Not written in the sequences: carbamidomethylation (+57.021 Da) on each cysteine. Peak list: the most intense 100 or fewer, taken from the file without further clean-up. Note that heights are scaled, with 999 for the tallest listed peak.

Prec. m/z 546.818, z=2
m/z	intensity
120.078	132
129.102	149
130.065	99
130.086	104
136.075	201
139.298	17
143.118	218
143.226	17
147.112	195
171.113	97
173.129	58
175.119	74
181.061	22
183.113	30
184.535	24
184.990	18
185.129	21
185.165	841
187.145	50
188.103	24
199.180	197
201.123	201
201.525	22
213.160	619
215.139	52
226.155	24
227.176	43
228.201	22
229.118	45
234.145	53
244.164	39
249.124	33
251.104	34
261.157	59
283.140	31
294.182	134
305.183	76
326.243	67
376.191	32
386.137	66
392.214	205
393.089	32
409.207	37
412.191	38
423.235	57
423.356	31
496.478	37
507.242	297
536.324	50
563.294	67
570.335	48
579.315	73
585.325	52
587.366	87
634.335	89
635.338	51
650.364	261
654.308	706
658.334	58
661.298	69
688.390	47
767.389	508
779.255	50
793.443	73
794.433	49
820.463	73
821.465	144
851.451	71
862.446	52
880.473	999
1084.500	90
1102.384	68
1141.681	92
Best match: VLIIFN(deam)SASK (confident)
Calculated monoisotopic mass: 1091.6227 Da | Bonds covered: 8 of 9 | Protein match: Glutathione peroxidase (PF3D7_1212000, Q8I5T2) | Position in protein: 66-75 | Taxon: Plasmodium falciparum
Peak identities: y1 = 147.112, y2 = 234.145, y3 = 305.183, y4 = 392.214, y5 = 507.242, y6 = 654.308, y7 = 767.389, y8 = 880.473, b2 = 213.160, b3 = 326.243, y1-H2O = 129.102, y1-NH3 = 130.086, a2 = 185.165, internal LI-CO = 199.180, internal LI = 227.176, internal IF = 261.157, immonium F = 120.078

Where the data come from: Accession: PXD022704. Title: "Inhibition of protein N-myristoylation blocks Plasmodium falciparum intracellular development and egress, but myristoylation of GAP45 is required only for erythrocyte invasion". Sample source (organism): Plasmodium falciparum 3D7. Sample conditions: strain: 3D7; material: schizont-stage parasites (saponin-lysed infected erythrocytes); treatment: vehicle (DMSO); time: 11 hours labelling, 34 to 45 hours post-invasion; medium: RPMI 1640 with Albumax II; extract: YnMyr-labelled proteins, neutravidin enriched. Digestion was done with trypsin. Recorded on Q Exactive.